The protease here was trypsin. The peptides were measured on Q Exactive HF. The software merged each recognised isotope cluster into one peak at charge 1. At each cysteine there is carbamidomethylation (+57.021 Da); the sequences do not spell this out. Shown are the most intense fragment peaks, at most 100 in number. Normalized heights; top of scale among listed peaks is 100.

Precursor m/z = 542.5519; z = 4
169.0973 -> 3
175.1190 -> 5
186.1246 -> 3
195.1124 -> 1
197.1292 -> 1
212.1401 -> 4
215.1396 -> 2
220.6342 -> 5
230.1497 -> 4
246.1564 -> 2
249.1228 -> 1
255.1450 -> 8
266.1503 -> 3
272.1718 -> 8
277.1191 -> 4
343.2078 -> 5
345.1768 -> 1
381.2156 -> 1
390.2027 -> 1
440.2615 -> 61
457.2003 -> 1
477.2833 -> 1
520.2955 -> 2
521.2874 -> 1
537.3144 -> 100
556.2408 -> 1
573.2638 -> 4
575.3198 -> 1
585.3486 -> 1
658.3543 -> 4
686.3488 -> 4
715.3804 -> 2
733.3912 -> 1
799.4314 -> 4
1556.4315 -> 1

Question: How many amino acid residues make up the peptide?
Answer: 20 residues in total.

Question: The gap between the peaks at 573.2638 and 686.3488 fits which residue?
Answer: They sit 113.0850 apart, and that matches leucine or isoleucine (L/I) (residue mass 113.0841).

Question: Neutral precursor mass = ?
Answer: 2166.178 Da, where the mass equals 4 times (m/z − 1.00728).

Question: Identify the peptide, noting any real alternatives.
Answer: TKDNNLLGKFELTGVPPAPR (confidence 0.99)

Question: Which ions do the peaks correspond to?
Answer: internal PA 169.0973, y(1) 175.1190, internal GK 186.1246, internal PP 195.1124, internal VP 197.1292, b(2)-H2O 212.1401, internal LT 215.1396, y(4)++ 220.6342, b(2) 230.1497, internal FE-CO 249.1228, y(2)-NH3 255.1450, internal PPA 266.1503, y(2) 272.1718, internal FE 277.1191, y(3) 343.2078, b(3) 345.1768, internal FEL 390.2027, y(4) 440.2615, y(5) 537.3144, b(5)-NH3 556.2408, b(5) 573.2638, a(6) 658.3543, b(6) 686.3488, b(7) 799.4314

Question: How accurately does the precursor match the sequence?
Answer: theoretical_mz=542.5522; error=-0.6 ppm.

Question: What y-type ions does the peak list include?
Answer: y1, y2, y3, y4 and y5.

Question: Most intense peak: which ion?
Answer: The peak at m/z 537.3144 is assigned to y(5), which represents the last 5 residues (PPAPR), charge 1+.

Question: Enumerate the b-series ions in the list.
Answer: b2, b3, b5, b6 and b7.